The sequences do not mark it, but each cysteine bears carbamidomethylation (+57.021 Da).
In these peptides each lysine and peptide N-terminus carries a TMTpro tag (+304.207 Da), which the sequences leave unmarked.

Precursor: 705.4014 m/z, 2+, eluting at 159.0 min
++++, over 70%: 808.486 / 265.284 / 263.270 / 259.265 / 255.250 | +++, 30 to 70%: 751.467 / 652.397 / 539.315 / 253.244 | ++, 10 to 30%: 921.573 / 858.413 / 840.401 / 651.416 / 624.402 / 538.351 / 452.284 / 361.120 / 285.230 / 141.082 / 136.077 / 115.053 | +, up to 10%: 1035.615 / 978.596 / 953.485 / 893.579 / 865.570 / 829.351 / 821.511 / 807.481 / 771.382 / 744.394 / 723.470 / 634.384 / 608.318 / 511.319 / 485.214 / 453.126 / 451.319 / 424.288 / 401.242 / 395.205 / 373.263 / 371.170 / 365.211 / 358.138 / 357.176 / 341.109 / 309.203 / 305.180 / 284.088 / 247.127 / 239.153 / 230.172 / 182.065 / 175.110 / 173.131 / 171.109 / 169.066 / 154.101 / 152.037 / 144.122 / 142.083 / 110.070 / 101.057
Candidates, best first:
1. FSLVGIGGQDL - almost certain, 99%
Modifications: only the fixed ones
Molecular formula: C58[13C]7H105N13[15N]2O19
Calculated mass: 1408.7887 Da
Mass error: -0.3 ppm
Share of listed intensity explained: 34%
Bonds covered: 9 of 10
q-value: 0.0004
Termini: one end was not made by the enzyme
Order not shown by the fragments: D10-L11
Fragment matches:
m/z 808.486: b5
m/z 652.397: b3
m/z 751.467: b4
m/z 539.315: b2
m/z 921.573: b6
m/z 624.402: a3
m/z 452.284: b1
m/z 893.579: a6
m/z 978.596: b7
m/z 358.138: GGQD internal
m/z 634.384: b3-H2O
m/z 247.127: y2
m/z 723.470: a4
m/z 424.288: a1
m/z 357.176: y3-H2O
m/z 1035.615: b8
m/z 511.319: a2

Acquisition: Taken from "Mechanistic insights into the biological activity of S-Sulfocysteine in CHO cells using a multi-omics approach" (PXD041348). Species of origin: Cricetulus griseus. Conditions of this sample: run type: fraction series; strain: CHO-K1 GS; material: cells; extract: tryptic peptides, high pH reversed-phase fraction; fraction: fraction 3. For digestion, trypsin was used. The instrument used was timsTOF Pro.